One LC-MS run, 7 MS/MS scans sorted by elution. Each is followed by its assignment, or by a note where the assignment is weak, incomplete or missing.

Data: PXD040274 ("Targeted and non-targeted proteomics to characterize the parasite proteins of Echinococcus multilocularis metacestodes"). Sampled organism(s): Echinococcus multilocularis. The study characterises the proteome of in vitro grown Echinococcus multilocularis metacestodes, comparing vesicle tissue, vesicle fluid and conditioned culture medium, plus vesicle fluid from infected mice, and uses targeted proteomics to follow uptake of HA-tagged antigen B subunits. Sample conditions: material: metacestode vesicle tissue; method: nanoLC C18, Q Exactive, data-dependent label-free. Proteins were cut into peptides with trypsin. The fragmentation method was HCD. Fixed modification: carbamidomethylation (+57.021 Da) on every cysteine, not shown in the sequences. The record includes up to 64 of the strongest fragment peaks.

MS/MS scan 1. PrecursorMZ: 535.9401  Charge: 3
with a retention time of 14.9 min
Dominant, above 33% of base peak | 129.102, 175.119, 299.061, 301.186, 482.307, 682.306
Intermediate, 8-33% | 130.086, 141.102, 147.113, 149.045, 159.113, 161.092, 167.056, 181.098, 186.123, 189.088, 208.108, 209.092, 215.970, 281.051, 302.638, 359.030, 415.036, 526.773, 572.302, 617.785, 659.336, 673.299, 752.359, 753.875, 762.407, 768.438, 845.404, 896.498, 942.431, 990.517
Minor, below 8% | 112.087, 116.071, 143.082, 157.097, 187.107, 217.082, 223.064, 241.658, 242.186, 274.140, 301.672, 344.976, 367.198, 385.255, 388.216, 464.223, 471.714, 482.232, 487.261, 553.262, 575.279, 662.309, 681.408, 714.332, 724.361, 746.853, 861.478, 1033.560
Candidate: TSQQQHQSAQPPLR
P(correct): 95%
Mods: none
Bond coverage: 8 of 13
Source protein: DFDF motif (EmuJ_000721800, A0A068Y563)
Protein positions: 374-387
Observed mass: 1604.798 Da
Identified fragments: y(1) (175.119); y(4) (482.307); y(10)-H2O²⁺ (572.302); a(2) (161.092); y(8) (896.498); y(7) (768.438); b(2) (189.088); y(4)²⁺ (241.658); y(3) (385.255); Imm-R-NH3 (112.087); y(6) (681.408); y(9) (1033.560)

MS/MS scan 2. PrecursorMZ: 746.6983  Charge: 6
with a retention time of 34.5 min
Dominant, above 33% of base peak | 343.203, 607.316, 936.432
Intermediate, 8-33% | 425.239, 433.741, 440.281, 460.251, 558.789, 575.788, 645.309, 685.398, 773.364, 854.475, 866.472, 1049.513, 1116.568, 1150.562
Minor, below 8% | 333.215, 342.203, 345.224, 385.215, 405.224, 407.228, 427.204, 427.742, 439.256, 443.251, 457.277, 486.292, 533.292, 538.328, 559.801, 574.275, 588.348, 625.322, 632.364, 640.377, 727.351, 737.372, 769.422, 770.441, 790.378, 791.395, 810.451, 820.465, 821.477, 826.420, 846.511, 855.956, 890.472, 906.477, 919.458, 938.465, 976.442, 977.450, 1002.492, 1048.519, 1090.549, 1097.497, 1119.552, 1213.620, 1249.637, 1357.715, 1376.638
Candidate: no confident match
Observed mass: 4474.146 Da

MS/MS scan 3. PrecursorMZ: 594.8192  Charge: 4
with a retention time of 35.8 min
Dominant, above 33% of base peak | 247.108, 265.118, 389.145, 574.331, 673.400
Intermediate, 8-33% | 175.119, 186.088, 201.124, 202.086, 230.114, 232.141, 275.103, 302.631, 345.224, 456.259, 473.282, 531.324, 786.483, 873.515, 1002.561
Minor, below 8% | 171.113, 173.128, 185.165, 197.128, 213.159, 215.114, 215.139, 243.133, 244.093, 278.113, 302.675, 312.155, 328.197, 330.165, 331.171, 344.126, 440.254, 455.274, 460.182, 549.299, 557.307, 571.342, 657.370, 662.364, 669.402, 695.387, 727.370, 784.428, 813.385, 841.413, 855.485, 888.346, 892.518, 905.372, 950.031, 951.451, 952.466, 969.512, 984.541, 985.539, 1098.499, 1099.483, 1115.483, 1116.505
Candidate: not identified
Observed mass: 2375.248 Da

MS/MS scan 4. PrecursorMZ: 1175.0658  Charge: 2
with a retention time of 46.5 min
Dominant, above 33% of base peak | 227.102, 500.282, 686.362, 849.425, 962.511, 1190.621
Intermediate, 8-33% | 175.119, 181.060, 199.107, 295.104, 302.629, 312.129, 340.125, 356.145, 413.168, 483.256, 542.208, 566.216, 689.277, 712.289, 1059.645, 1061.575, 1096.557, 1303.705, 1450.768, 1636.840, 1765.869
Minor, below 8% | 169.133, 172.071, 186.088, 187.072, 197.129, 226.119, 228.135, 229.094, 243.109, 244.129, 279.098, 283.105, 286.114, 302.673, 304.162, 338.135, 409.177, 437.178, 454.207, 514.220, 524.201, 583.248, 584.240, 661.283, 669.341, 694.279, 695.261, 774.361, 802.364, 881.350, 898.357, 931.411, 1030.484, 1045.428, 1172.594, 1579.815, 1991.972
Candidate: unidentified
Observed mass: 2348.117 Da

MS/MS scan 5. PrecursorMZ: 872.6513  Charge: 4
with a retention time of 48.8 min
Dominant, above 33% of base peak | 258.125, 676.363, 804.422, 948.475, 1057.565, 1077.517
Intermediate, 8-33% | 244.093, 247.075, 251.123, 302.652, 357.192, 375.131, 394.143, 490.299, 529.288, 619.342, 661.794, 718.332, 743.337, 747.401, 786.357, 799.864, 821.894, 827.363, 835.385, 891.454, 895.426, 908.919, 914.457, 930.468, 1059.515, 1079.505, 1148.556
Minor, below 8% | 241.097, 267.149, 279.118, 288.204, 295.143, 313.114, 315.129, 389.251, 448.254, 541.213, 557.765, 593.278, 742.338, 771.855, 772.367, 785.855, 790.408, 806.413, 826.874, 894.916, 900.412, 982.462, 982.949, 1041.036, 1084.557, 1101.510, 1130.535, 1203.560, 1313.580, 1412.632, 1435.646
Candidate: no peptide assigned
Observed mass: 3486.576 Da

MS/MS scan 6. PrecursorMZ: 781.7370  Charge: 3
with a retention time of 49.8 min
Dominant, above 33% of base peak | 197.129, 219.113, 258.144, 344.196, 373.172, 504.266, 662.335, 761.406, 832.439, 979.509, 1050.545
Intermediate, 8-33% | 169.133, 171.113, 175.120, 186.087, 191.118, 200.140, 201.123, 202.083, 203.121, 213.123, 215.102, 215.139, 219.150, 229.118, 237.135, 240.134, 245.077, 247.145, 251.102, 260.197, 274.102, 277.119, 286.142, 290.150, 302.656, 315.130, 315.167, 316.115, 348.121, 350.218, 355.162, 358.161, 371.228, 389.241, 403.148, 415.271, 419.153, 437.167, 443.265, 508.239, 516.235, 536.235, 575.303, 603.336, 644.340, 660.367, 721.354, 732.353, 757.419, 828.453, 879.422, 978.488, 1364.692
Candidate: no reliable match
Observed mass: 2342.189 Da

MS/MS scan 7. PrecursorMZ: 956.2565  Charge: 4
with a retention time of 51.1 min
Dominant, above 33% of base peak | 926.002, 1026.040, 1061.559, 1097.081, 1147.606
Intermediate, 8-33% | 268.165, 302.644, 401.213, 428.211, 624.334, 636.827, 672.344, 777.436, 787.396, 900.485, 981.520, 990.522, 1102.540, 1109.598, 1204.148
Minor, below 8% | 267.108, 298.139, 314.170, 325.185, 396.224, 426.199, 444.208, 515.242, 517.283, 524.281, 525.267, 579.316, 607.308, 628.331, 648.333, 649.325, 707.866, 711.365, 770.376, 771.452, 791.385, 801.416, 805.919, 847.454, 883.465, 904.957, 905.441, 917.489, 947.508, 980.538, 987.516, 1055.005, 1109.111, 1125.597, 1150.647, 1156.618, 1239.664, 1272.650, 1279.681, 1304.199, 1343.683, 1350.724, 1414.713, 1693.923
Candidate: unassigned
Observed mass: 3820.997 Da